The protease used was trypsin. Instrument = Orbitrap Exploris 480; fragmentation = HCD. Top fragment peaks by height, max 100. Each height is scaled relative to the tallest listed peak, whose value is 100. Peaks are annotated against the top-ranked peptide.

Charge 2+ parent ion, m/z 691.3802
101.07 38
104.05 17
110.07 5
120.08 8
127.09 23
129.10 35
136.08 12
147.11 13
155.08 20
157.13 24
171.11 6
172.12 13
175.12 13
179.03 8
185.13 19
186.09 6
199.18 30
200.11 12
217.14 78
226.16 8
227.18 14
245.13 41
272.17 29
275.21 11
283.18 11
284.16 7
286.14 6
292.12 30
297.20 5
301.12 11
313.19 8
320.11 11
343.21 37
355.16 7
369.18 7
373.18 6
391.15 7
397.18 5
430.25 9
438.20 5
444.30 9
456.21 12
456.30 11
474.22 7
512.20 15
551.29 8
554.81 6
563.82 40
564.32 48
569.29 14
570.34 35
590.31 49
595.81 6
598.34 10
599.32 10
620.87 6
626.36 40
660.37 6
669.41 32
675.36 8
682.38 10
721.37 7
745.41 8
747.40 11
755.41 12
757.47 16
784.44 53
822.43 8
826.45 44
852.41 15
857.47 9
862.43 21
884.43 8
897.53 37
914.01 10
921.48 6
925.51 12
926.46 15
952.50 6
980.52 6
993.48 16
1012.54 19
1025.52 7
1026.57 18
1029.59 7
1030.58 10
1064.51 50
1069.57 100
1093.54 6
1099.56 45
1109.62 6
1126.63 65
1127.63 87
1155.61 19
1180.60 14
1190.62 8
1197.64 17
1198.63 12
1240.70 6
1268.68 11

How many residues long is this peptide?
It contains 13 residues.

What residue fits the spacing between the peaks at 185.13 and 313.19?
Gap: 128.06 | Match: glutamine (Q) | Residue mass: 128.06

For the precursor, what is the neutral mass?
Mass (neutral) 1380.746 Da, computed as (m/z − 1.00728) × 2.

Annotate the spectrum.
- y1+, 175.12
- y2+, 272.17
- y3+, 343.21
- y4+, 456.30
- y5+, 570.34
- y6+, 669.41
- y7+, 784.44
- y8+, 897.53
- y9+, 1012.54
- y10+, 1069.57
- y11+, 1197.64
- y11++, 599.32
- y12+, 1268.68
- b2+, 185.13
- b3+, 313.19
- b9+, 926.46
- y11-NH3+, 1180.60
- y11-H2O++, 590.31
- b12-NH3+, 1190.62
- a2+, 157.13
- prec-H2O++, 682.38
- int GDL, 286.14
- int QGD, 301.12
- immonium Q, 101.07

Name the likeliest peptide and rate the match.
LAQGDLDVNIAPR
Confidence: 0.99
Alternative assignments: none
Probably mixed in: GPKPAADFPAPWK (2+, m/z 691.37): y1+ 147.11, b2+ 155.08, b3+ 283.18, y3+ 430.25, y5+ 598.34, y6+ 745.41, b10+ 952.50, y10+ 1099.56